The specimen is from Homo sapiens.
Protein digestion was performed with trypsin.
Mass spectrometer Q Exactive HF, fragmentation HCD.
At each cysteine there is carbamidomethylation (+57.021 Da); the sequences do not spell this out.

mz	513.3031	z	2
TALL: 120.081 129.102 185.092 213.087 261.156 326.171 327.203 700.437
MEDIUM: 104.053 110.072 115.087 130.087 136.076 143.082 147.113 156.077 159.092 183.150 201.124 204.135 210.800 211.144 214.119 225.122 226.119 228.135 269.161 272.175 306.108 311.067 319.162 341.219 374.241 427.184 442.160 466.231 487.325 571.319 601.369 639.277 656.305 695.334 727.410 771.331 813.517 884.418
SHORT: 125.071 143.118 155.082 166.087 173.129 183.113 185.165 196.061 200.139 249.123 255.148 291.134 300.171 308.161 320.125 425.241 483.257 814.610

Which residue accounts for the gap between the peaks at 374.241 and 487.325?
The separation is 113.084, consistent with leucine or isoleucine (L/I) at residue mass 113.084.

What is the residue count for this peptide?
Residues: 9.

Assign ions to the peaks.
* 147.113 = y1 +K
* 261.156 = y2 +N
* 374.241 = y3 +I
* 487.325 = y4 +L
* 601.369 = y5 +N
* 700.437 = y6 +V
* 813.517 = y7 +L
* 213.087 = b2 +DP
* 326.171 = b3 +L
* 425.241 = b4 +V
* 129.102 = y1-18
* 130.087 = y1-17
* 308.161 = b3-18
* 185.092 = a2
* 327.203 = int(LVN)
* 341.219 = int(NLI)

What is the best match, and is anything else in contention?
DPLVNLINK
Confidence in the match: 0.99
Could also be: n/a